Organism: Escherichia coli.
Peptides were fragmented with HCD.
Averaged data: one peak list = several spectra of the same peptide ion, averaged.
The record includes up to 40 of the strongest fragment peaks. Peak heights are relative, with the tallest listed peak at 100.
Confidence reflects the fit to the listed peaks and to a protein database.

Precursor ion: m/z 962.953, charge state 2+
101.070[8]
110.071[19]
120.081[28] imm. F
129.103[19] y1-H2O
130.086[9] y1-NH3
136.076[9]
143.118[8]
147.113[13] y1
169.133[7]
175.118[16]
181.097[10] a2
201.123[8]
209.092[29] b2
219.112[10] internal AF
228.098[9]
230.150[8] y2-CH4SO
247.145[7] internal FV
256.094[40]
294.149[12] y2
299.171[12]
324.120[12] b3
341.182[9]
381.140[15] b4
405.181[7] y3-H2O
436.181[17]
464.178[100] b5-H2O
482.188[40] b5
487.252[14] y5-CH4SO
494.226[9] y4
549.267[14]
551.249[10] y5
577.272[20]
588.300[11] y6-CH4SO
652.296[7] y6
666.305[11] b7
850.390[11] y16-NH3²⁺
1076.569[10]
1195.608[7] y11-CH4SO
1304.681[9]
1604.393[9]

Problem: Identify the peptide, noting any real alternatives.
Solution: Q(pyro)PDGTIAFVVDFTGAEM(ox)K
Estimated probability: 99%

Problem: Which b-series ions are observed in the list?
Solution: b2, b3, b4, b5 and b7.

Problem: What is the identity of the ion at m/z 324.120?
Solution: The peak at m/z 324.120 is the ion b3, which here means the first 3 residues (QPD), charge 1+.